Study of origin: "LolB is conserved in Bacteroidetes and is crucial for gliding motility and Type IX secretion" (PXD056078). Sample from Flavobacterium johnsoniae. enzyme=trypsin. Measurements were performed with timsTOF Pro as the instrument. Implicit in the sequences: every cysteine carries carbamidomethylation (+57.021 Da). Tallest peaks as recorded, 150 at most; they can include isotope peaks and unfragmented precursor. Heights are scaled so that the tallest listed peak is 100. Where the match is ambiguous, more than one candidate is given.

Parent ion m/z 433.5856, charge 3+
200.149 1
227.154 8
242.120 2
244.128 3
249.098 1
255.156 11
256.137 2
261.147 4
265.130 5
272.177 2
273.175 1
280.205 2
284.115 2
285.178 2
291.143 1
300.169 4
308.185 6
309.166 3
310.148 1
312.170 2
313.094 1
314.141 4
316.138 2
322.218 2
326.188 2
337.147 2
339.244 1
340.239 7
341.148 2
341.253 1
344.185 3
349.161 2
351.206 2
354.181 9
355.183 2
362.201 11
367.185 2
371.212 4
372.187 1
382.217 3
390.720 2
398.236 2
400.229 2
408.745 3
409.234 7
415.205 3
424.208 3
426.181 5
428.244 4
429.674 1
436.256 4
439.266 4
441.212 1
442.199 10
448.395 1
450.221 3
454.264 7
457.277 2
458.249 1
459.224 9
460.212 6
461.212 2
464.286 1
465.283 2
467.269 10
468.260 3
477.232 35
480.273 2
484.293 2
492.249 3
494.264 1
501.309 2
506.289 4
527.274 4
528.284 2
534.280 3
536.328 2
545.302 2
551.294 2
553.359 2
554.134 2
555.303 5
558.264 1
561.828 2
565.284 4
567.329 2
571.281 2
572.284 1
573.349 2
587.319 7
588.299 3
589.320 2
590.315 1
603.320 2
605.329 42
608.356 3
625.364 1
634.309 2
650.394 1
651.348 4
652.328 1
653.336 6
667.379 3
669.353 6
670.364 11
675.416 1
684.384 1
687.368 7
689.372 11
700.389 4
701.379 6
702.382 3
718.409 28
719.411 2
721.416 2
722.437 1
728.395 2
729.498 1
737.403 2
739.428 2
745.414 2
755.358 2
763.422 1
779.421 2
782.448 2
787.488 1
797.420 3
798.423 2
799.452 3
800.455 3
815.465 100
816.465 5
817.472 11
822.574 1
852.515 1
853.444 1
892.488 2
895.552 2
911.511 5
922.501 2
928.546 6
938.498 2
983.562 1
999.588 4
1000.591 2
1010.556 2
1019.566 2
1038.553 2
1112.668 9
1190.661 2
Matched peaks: y3 +TNK 362.201; y4 +D 477.232; y5 +K 605.329; y6 +L 718.409; y7 +P 815.465; y8 +L 928.546; y9 +A 999.588; y10 +L 1112.668; b2 +WL 300.169; b3 +A 371.212; b4 +L 484.293; y2-NH3 244.128; y4-H2O 459.224; y4-NH3 460.212; y5-H2O 587.319; y5-NH3 588.299; y6-H2O 700.389; y6-NH3 701.379; y8-NH3 911.511; a2 272.177; internal PLKD 454.264; y4-NH3 iso1 461.212; y6-NH3 iso1 702.382; y6 iso1 719.411; y7 iso1 816.465; y9 iso1 1000.591
First choice: WLALPLKDTNK, 99%
Elemental formula: C61H99N15O16
Mass error: -3.4 ppm
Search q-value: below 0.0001
Source protein: DNA mismatch repair protein MutS (mutS, A5FJ63)
Residues: 310-320
Protein's organism: Flavobacterium johnsoniae
Observed mass: 1297.735 Da
Order taken from the database: T9-K11